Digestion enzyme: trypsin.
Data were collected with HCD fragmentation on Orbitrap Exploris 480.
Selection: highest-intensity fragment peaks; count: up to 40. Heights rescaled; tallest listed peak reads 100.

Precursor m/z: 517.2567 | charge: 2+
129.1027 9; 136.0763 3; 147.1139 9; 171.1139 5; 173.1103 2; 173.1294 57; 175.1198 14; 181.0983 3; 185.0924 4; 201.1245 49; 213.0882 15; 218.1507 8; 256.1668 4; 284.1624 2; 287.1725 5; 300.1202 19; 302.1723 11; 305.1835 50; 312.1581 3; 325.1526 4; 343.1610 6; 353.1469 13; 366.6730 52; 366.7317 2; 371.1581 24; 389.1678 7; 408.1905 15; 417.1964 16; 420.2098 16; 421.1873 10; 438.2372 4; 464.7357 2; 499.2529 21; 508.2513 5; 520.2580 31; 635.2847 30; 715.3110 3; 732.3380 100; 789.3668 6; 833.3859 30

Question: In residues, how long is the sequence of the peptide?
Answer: 9 residues long.

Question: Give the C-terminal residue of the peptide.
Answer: Arginine, symbol R.

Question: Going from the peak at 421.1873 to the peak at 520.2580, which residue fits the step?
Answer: The residue matching the gap of 99.0707 is valine (V), residue mass 99.0684.

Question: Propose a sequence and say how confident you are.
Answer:
1. SLTPDVMDR | 99%

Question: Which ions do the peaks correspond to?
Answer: 173.1294 -> a2+ | 175.1198 -> y1+ | 185.0924 -> internal PD-CO | 201.1245 -> b2+ | 213.0882 -> internal PD | 284.1624 -> b3-H2O+ | 302.1723 -> b3+ | 312.1581 -> internal PDV | 366.6730 -> y6++ | 408.1905 -> y7-H2O++ | 417.1964 -> y7++ | 421.1873 -> y3+ | 464.7357 -> y8-H2O++ | 508.2513 -> p-H2O++ | 520.2580 -> y4+ | 635.2847 -> y5+ | 715.3110 -> y6-NH3+ | 732.3380 -> y6+ | 833.3859 -> y7+